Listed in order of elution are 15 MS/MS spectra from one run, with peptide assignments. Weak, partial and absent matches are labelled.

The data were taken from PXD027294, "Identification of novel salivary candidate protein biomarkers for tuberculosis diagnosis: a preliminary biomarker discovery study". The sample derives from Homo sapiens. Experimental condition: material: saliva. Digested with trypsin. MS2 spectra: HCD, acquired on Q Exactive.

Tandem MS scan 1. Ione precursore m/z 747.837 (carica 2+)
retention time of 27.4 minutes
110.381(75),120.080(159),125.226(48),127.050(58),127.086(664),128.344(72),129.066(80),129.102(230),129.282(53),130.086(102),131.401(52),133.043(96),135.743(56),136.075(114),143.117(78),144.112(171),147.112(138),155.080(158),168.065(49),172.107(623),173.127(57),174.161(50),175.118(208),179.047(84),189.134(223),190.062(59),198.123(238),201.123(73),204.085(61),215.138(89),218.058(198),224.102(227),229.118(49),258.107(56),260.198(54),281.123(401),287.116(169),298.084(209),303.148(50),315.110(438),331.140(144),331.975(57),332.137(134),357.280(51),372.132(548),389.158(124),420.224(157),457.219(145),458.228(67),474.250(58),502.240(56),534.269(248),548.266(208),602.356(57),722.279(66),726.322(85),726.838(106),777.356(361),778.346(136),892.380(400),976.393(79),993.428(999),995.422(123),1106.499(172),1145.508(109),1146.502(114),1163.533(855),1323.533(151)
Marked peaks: y1 +K (147.112); y2 +L (260.198); y3 +C(cam) (420.224); y4 +N (534.269); y6 +NE (777.356); y7 +D (892.380); y8 +T (993.428); y9 +L (1106.499); y10 +G (1163.533); b2 +K(carb)C(cam) (332.137); b3 +G (389.158); b4 +L (502.240); y1-H2O (129.102); y1-NH3 (130.086); y8-NH3 (976.393); y10-NH3 (1146.502); b2-NH3 (315.110); b3-NH3 (372.132); a1 (144.112); a4 (474.250); internal C(cam)G-CO (190.062); internal LT (215.138); internal C(cam)G (218.058); internal C(cam)GL (331.140); immonium C(cam) (133.043)
Putative IDs: {"K(carb)C(cam)GLTDNENC(cam)LK": "strong, 90%"}
Intensity explained: 51%
Organism: Homo sapiens

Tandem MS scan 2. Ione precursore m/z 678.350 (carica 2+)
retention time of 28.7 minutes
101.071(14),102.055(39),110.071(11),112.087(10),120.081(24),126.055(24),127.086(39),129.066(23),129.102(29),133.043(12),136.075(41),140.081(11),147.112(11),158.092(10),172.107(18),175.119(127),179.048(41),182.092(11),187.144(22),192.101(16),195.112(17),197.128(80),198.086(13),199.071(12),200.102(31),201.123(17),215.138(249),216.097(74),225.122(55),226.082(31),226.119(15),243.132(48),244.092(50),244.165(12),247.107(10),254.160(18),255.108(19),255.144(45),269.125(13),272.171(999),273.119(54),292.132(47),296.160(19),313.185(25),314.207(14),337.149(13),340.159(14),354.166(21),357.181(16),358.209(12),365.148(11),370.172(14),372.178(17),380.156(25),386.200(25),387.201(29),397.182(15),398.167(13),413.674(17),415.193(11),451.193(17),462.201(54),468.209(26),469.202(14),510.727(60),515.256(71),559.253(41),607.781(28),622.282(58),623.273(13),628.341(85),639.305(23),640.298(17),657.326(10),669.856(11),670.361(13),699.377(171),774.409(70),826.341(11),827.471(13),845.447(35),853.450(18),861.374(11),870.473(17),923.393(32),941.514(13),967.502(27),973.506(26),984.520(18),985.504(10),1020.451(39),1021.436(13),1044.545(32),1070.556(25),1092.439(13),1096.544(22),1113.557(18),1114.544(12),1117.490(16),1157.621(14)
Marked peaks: y1 +R (175.119); y2 +P (272.171); y3 +D (387.201); y4 +Q (515.256); y5 +I (628.341); y6 +A (699.377); y7 +K(carb) (870.473); y8 +N (984.520); y9 +E (1113.557); b2 +EI (243.132); b3 +E (372.178); b5 +NK(carb) (657.326); y1-NH3 (158.092); y2-H2O (254.160); y2-NH3 (255.144); y3-NH3 (370.172); y7-NH3 (853.450); y8-NH3 (967.502); y9-NH3 (1096.544); b2-H2O (225.122); b3-H2O (354.166); b4-H2O (468.209); b5-H2O (639.305); b5-NH3 (640.298); a1 (102.055); a2 (215.138); internal EN-CO (216.097); internal EN-H2O (226.082); internal EN (244.092); internal AIQ (313.185); internal ENK(carb)-H2O (397.182); internal ENK(carb) (415.193); immonium Q (101.071); immonium R-NH3 (112.087)
Putative IDs: {"EIENK(carb)AIQDPR": "strong, 90%"}
Intensity explained: 61%
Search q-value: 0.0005
Organism: Homo sapiens

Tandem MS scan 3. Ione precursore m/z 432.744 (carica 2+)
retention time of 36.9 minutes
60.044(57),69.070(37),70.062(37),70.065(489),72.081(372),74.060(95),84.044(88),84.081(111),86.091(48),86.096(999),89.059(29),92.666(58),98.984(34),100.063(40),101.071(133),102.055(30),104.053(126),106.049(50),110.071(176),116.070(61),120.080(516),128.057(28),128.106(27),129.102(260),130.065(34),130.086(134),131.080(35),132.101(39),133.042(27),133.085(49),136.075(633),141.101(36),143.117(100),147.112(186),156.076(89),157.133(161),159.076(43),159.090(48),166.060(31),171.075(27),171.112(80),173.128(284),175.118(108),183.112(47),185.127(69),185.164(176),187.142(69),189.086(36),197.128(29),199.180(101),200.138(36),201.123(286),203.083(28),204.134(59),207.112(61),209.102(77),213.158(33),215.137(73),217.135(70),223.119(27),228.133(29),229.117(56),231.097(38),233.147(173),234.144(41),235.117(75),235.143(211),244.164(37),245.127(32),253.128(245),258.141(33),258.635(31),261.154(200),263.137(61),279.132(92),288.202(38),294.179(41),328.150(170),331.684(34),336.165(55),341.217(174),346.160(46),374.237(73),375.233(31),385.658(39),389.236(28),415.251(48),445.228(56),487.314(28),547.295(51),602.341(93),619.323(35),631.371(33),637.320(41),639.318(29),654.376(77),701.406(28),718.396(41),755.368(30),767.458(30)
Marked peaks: y1 +K (147.112); y2 +G (204.134); y3 +G (261.154); y4 +I (374.237); y5²⁺ +L (244.164); y6 +D (602.341); b2 +YV (263.137); y1-H2O (129.102); y1-NH3 (130.086); b2-H2O (245.127); a2 (235.143); internal IGG (228.133); internal LIGG (341.217); immonium V (72.081); immonium K-NH3 (84.081); immonium L/I (86.096); immonium Y (136.075)
Putative IDs: {"YVDLIGGK": "strong, 95%"}
Intensity explained: 37%
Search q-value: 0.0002
Organism: Homo sapiens

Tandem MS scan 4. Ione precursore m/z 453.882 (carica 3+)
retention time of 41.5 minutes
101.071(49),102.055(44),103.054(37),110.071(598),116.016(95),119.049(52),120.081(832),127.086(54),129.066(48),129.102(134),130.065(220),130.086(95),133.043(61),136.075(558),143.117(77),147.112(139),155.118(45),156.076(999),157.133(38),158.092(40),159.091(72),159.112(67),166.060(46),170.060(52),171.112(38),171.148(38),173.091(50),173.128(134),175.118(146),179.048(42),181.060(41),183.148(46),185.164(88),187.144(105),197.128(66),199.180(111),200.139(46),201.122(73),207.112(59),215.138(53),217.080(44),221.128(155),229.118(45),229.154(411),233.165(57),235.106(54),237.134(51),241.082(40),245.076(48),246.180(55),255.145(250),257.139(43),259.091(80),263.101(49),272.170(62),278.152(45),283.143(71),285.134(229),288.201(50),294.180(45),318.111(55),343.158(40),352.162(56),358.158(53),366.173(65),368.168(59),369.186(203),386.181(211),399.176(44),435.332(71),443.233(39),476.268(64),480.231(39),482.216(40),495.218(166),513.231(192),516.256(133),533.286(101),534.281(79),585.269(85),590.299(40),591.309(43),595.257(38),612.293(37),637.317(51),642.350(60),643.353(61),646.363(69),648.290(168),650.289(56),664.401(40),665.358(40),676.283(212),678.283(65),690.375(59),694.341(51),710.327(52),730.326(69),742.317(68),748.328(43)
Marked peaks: y1 +H (156.076); y2 +V (255.145); y4 +EE (513.231); y5 +V (612.293); b3 +TFH (386.181); y2-H2O (237.134); y3-H2O (366.173); y4-H2O (495.218); b3-H2O (368.168); b6-H2O (730.326); a2 (221.128); internal VEE (358.158); internal HFN (399.176); immonium E (102.055); immonium H (110.071); immonium F (120.081)
Putative IDs: {"TFHFNTVEEVH": "very strong, 99%"}
Intensity explained: 36%
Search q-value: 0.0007
Organism: Homo sapiens

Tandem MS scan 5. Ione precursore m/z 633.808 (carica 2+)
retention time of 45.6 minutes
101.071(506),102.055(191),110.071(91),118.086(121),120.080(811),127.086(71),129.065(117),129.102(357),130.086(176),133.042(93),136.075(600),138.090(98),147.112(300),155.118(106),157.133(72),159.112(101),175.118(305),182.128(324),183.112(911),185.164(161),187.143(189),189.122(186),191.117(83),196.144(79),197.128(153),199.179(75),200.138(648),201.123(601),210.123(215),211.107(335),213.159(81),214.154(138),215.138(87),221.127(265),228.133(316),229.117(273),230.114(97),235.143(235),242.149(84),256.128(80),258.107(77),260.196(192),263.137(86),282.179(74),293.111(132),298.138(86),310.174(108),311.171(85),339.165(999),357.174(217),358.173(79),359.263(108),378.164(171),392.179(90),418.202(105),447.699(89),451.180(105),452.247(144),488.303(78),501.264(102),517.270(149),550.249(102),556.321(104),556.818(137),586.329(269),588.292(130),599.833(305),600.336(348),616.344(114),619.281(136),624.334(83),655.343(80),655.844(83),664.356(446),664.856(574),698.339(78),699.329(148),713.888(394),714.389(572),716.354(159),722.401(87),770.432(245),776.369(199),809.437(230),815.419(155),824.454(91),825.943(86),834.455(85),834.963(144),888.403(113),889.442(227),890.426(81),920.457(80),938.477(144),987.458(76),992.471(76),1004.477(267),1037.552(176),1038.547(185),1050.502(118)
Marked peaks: y1 +R (175.118); y4 +GGE (418.202); y5 +V (517.270); y6 +V (616.344); y7 +C(cam) (776.369); y9 +DL (1004.477); b2 +VY (263.137); b3 +D (378.164); y9-NH3 (987.458); a2 (235.143); immonium E (102.055); immonium C(cam) (133.042); immonium Y (136.075)
Putative IDs: {"VYDLC(cam)VVGGER": "strong, 90%"}
Intensity explained: 13%
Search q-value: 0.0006
Organism: Homo sapiens

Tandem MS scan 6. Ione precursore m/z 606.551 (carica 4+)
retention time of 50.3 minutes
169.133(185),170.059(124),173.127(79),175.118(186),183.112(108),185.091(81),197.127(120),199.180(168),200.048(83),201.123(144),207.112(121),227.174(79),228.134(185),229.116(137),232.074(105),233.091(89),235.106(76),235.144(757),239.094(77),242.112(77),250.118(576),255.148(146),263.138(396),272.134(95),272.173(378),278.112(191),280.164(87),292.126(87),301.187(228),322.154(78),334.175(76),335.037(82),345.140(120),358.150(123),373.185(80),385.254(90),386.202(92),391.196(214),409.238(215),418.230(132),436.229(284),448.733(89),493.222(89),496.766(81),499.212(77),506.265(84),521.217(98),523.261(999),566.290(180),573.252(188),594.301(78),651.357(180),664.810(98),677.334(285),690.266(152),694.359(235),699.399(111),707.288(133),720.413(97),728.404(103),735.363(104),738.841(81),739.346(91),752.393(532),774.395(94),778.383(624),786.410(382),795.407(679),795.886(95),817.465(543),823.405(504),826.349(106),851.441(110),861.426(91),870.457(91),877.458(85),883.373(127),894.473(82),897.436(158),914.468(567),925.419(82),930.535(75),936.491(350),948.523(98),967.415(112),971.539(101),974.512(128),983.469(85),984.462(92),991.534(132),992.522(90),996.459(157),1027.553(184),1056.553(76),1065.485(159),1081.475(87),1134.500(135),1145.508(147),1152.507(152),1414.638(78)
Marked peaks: y1 +R (175.118); y3 +FN (436.229); y4 +S (523.261); y5 +K(carb) (694.359); y6 +T (795.407); y7 +V (894.473); y8 +P (991.534); y15²⁺ (851.441); b2 +VY (263.138); b3 +A (334.175); b10 (1145.508); b10²⁺ (573.252); y2-NH3 (272.134); y5-NH3 (677.334); y6-NH3 (778.383); y7-NH3 (877.458); y8-NH3 (974.512); b13-H2O (1414.638); a2 (235.144); internal QGLS (386.202)
Putative IDs: {"VYAC(cam)EVTHQGLSSPVTK(carb)SFNR": "strong, 90%"}
Intensity explained: 32%
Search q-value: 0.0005

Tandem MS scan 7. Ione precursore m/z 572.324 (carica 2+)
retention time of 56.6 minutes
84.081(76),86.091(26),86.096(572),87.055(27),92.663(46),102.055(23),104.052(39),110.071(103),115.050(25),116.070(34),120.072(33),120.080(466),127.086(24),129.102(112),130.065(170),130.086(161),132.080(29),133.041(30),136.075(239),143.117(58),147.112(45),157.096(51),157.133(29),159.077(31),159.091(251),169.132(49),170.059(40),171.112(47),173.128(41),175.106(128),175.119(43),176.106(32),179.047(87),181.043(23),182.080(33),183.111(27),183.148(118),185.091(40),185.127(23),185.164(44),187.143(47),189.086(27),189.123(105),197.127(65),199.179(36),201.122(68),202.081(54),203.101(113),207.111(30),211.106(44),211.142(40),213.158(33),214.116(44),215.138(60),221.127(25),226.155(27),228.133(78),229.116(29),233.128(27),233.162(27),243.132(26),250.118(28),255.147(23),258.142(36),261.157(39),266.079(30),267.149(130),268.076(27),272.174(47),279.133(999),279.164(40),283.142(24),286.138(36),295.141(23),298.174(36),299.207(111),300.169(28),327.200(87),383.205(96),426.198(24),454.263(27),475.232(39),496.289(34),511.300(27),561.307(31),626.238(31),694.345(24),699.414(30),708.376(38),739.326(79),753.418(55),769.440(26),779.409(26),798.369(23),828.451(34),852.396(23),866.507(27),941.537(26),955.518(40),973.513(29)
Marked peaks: y2 +LG (189.123); y6 (699.414); y7 +E (828.451); y8 +I (941.537); b2 +TT (203.101); b7 (769.440); b8 +W (955.518); y2-H2O (171.112); b2-H2O (185.091); b3-H2O (298.174); a2 (175.106); immonium K-NH3 (84.081); immonium L/I (86.096); immonium E (102.055); immonium W (159.091)
Putative IDs: {"TTIEKPVWLG": "moderate, 65%"}

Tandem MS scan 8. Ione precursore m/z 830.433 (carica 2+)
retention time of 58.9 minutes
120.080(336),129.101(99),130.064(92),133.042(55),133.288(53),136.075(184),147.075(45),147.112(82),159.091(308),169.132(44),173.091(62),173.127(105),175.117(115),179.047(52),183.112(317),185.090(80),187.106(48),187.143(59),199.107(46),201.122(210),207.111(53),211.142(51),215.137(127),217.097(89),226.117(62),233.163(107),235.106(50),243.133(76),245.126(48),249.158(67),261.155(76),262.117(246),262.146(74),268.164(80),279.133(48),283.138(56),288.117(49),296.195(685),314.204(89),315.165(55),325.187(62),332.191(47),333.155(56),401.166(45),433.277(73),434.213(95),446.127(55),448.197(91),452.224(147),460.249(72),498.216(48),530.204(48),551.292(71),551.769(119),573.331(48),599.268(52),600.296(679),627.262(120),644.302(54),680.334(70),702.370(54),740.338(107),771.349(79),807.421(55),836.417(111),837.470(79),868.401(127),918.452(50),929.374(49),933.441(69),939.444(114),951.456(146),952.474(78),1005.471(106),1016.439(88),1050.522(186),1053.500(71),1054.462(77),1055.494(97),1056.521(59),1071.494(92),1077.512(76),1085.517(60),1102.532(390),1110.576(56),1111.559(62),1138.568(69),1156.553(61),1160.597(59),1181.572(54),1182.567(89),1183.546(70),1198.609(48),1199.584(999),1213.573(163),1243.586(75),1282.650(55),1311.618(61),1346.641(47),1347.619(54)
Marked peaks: y1 +K (147.112); y2 +N (261.155); y3 +A (332.191); y4 +Q (460.249); y5 +L (573.331); y6 +E (702.370); y8 +SE (918.452); y9 +S (1005.471); y10 +P (1102.532); y10²⁺ (551.769); y11 +P (1199.584); y11²⁺ (600.296); y12 +F (1346.641); b2 +VT (201.122); b3 +L (314.204); y1-H2O (129.101); y3-NH3 (315.165); y10-NH3 (1085.517); y11-H2O (1181.572); y11-NH3 (1182.567); b2-H2O (183.112); b3-H2O (296.195); a2 (173.127); internal PS (185.090); internal TL-CO (187.143); internal TL (215.137); internal EL (243.133); internal FP (245.126); internal PSSE (401.166); internal PPSSE (498.216); internal PSSEE (530.204); internal PPSSEE (627.262); immonium F (120.080)
Putative IDs: {"VTLFPPSSEELQANK": "very strong, 99%"}
Intensity explained: 50%
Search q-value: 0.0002

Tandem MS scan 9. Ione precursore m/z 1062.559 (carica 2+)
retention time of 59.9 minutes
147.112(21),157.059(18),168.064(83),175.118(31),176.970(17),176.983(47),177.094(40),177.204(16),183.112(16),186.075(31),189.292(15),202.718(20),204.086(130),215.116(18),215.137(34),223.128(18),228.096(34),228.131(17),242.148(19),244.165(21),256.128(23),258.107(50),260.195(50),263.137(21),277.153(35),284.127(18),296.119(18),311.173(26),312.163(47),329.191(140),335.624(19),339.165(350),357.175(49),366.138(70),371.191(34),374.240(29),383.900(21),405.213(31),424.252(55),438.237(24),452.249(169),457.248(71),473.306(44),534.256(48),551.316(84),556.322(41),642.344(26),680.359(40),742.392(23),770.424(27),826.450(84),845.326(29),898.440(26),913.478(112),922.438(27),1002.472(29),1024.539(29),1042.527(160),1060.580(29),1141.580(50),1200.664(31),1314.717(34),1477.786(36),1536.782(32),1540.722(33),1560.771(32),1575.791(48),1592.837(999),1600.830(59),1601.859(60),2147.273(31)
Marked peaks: y1 +K (147.112); y2 +L (260.195); y3 +N (374.240); y4 +V (473.306); y10 (1200.664); y11 +N (1314.717); y12 +Y (1477.786); b2 +YL (277.153); b3 +Q (405.213); b4 +E (534.256)
Putative IDs: {"YLQEIYNSNNQK(carb)IVNLK": "weak, 40%"}

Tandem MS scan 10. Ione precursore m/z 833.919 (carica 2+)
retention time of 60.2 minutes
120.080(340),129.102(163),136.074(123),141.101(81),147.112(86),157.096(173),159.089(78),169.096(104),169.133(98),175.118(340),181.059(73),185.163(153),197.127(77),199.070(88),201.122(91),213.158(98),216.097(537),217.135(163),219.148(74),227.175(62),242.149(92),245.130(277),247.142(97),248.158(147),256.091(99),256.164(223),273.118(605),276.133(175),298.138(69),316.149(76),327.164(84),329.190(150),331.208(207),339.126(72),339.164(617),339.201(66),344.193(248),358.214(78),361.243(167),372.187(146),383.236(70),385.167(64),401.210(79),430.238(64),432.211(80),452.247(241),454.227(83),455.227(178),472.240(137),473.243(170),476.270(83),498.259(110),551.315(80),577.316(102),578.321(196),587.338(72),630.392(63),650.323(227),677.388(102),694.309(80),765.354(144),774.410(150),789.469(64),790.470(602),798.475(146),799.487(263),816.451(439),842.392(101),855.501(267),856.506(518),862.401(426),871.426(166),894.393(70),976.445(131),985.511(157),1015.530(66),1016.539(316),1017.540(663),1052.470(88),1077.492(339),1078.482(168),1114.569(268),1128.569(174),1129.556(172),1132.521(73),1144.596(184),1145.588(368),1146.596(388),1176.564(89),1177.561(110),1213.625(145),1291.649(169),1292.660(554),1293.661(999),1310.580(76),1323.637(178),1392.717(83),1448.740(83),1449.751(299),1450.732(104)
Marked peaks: y1 +R (175.118); y6 (650.323); y7 +D (765.354); y8 +P (862.401); y9 +N (976.445); y10 +T (1077.492); y11 +V (1176.564); y12 +F (1323.637); b2 +LM (245.130); a2 (217.135); immonium F (120.080); immonium Y (136.074); y11 13C (1177.561)
Putative IDs: {"LMVFVTNPDGSPAYR": "strong, 90%"}
Intensity explained: 15%
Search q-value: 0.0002
Organism: Homo sapiens

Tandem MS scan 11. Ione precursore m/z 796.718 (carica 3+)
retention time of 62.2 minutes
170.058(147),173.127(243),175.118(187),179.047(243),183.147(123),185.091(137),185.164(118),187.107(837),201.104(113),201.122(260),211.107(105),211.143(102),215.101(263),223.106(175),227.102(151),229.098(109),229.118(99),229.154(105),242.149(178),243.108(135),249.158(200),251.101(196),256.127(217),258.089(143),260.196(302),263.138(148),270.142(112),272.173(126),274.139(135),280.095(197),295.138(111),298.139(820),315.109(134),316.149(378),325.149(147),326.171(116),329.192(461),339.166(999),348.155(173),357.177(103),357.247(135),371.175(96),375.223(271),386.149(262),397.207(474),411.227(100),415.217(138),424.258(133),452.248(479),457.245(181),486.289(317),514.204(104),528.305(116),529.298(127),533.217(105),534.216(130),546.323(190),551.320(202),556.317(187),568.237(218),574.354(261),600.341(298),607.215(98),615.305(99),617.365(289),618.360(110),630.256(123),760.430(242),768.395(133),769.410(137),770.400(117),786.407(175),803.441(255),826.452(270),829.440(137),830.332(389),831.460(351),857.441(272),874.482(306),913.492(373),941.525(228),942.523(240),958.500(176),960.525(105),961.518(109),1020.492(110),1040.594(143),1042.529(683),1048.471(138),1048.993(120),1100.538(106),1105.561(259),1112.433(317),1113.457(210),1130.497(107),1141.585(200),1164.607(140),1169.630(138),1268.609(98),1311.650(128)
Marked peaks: y2 +LK (260.196); y3 +D (375.223); y4 +K(carb) (546.323); y5 +A (617.365); y6 +W (803.441); y7 +A (874.482); b2 +DV (215.101); b3 +T (316.149); b4 +V (415.217); b5 +L (528.305); b7 +QN (770.400); y4-NH3 (529.298); y5-NH3 (600.341); y6-NH3 (786.407); y7-NH3 (857.441); y9-NH3 (1100.538); b3-H2O (298.139); b4-H2O (397.207); a2 (187.107)
Putative IDs: {"DVTVLQNTDGNNNEAWAK(carb)DLK": "strong, 90%"}
Intensity explained: 27%
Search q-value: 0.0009
Organism: Homo sapiens

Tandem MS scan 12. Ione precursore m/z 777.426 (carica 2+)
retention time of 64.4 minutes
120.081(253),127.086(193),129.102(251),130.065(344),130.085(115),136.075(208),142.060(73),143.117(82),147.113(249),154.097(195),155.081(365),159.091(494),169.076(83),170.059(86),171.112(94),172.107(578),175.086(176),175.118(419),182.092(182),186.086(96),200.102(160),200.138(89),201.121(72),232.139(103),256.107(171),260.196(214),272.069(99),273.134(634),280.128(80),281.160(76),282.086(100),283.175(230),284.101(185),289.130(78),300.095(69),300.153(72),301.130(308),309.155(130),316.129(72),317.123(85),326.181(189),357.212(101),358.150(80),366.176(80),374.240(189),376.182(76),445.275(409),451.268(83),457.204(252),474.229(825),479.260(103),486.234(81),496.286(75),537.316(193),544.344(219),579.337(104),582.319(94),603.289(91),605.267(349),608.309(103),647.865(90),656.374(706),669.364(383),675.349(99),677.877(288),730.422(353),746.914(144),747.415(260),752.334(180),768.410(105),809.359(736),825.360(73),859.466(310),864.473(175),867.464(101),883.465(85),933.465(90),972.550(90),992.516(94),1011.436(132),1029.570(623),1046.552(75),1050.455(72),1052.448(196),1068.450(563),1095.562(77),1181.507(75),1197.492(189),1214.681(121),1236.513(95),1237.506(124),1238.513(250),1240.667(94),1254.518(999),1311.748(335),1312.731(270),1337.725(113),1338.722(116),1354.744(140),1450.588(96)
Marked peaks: no ion series assigned
Putative IDs: unidentified

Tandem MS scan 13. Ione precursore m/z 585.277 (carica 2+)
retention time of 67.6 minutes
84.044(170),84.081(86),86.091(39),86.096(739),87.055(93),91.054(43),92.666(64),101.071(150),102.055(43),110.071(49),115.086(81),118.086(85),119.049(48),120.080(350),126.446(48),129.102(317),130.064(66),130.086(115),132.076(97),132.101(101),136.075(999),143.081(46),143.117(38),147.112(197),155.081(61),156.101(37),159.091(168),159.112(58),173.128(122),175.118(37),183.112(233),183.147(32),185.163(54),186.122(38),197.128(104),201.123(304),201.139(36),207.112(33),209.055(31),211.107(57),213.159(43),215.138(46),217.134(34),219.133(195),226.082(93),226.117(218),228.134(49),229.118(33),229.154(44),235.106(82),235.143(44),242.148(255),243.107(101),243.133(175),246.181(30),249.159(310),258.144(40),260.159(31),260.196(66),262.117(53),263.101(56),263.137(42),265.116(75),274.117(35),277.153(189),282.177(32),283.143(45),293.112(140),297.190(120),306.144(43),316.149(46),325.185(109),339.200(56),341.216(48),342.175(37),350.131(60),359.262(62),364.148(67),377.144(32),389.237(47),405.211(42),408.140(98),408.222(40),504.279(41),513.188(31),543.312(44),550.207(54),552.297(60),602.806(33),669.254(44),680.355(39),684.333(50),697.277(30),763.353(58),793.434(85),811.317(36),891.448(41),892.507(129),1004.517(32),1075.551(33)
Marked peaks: y1 +L (132.101); y2 +Q (260.159); b2 +AA (143.081); b3 +Y (306.144); b5 +ED (550.207); b6 +F (697.277); b7 +N (811.317); y2-H2O (242.148); y2-NH3 (243.133); y3-H2O (341.216); a2 (115.086); internal NVQ (342.175); internal AYE (364.148); internal DFN (377.144); internal YED (408.140); immonium E-H2O (84.044); immonium L/I (86.096); immonium N (87.055); immonium Q (101.071); immonium E (102.055); immonium F (120.080); immonium Y (136.075)
Putative IDs: {"AAYEDFNVQL": "strong, 85%"}
Intensity explained: 38%
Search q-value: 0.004
Organism: Homo sapiens

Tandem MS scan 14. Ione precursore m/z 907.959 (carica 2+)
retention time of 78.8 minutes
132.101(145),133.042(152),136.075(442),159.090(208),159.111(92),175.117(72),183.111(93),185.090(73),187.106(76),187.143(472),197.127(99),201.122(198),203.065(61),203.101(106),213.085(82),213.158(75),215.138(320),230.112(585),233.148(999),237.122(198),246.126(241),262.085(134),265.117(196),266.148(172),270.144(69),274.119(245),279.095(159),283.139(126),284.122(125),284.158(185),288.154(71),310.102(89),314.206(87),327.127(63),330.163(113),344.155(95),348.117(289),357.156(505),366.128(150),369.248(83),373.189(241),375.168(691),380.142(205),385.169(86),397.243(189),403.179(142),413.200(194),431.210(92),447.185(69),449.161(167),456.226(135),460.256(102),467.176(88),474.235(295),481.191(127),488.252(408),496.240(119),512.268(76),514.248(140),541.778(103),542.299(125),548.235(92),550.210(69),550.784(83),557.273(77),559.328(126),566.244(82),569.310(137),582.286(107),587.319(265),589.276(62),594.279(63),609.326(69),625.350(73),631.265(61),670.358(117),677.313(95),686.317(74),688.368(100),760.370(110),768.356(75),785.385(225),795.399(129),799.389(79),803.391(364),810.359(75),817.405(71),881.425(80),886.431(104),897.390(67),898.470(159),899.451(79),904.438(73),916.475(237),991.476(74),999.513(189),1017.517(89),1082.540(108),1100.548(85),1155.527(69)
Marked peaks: y1 +I (132.101); y2 +T (233.148); b2 +LT (215.138); b3 +C(cam) (375.168); b4 +L (488.252); b5 +V (587.319); b6 +T (688.368); b7 +D (803.391); b8 +L (916.475); b9 +T (1017.517); y3-H2O (314.206); y8-H2O (881.425); b2-H2O (197.127); b3-H2O (357.156); b5-H2O (569.310); b6-H2O (670.358); b7-H2O (785.385); b8-H2O (898.470); b9-H2O (999.513); a2 (187.143); a4 (460.256); a5 (559.328); internal SVT-H2O (270.144); internal SVT (288.154); internal TDL (330.163); internal YDS-H2O (348.117); internal YDS (366.128); internal C(cam)LV (373.189); internal TYD (380.142); internal DSVT (403.179); internal TDLT (431.210); internal TYDS (467.176); internal TC(cam)LV (474.235); internal TTYD (481.191); immonium C(cam) (133.042); immonium Y (136.075)
Putative IDs: {"LTC(cam)LVTDLTTYDSVTI": "very strong, 99%"}
Intensity explained: 53%
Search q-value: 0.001

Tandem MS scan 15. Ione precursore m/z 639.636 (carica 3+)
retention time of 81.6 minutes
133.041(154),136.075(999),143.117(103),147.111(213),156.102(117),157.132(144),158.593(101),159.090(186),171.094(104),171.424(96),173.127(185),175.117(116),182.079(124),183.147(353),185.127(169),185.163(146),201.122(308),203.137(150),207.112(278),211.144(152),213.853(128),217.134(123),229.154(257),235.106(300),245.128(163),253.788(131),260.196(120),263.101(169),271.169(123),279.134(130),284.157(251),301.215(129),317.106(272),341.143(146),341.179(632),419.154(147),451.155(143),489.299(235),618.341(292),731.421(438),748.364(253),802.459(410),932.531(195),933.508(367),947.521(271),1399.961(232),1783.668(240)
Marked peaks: y1 +K (147.111); y2 +I (260.196); y4 +QT (489.299); y5 +E (618.341); y6 +I (731.421); y7 +A (802.459); y8 +M (933.508); b3 +SND (317.106); immonium Y (136.075)
Putative IDs: {"SNDFDEYIMAIEQTIK": "very strong, 99%"}
Intensity explained: 32%
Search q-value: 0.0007
Organism: Homo sapiens